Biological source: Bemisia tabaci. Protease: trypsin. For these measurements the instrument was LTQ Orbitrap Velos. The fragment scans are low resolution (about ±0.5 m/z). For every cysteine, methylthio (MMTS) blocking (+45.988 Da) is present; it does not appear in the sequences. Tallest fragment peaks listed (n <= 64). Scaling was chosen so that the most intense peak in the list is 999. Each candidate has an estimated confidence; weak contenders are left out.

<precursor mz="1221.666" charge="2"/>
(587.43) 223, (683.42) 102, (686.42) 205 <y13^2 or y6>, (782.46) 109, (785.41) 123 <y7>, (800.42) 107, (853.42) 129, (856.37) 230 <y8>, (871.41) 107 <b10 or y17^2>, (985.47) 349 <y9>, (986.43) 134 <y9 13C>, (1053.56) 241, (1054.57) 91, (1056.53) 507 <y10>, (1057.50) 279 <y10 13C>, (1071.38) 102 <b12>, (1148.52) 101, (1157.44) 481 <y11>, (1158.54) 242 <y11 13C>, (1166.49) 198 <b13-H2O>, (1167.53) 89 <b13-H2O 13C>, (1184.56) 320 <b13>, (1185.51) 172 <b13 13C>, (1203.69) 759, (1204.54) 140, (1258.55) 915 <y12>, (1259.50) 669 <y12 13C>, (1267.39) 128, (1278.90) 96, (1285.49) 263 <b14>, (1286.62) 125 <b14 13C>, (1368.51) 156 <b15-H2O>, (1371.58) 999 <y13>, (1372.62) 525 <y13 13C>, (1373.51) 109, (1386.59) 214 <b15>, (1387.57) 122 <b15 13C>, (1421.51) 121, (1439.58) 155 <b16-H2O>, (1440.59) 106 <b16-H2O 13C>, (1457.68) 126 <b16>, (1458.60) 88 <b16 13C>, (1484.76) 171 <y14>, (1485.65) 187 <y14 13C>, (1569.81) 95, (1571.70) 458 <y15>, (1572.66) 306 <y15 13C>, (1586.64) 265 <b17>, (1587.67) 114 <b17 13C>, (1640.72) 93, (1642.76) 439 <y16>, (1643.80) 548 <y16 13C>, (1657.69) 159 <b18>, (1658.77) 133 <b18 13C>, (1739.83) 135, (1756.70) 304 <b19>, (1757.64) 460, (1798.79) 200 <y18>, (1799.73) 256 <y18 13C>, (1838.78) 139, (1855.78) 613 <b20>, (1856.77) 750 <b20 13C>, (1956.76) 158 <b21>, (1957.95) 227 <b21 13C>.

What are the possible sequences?
TALTDAAGVASLLTTAEAVVTEIPK [very high, 99%]

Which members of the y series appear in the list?
y7, y8, y9, y10, y11, y12, y13, y14, y15, y16 and y18.

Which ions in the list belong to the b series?
b12, b13, b14, b15, b16, b17, b18, b19, b20 and b21.